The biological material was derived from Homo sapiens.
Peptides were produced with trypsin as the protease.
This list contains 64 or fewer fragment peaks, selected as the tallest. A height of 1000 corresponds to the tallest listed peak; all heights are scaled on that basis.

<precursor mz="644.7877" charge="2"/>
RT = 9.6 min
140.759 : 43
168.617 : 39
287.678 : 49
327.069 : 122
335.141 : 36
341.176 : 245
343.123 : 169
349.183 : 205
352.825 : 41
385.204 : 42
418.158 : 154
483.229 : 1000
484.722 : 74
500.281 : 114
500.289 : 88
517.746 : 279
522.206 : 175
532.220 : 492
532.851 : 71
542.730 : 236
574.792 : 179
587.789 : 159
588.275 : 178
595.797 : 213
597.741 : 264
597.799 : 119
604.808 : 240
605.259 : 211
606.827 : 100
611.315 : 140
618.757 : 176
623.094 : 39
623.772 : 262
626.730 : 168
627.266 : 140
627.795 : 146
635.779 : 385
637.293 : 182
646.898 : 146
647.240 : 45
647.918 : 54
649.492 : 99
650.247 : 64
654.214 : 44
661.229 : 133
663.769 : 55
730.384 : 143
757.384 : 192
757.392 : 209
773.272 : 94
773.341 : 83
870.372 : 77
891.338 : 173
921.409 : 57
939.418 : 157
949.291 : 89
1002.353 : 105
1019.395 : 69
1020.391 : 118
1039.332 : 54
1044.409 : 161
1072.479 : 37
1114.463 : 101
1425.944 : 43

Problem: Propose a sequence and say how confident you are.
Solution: LRETQEY[Phospho]NR, probability 98%

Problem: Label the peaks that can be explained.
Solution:
ion	m/z
b4	500.28
prec-H3PO4++	595.80
b5-NH3	611.32
prec-H2O++	635.78
y4	661.23
b6	757.38
y7-NH3	1002.35
y7	1019.40
b8	1114.46

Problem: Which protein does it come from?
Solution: Centrosome-associated protein CEP250 (CEP250, Q9BV73), residues 1037 to 1045.

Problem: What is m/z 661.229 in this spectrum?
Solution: The identity of the m/z 661.229 peak is y4: the last 4 residues (EYNR), charge 1+.

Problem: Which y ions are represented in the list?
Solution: y4 and y7.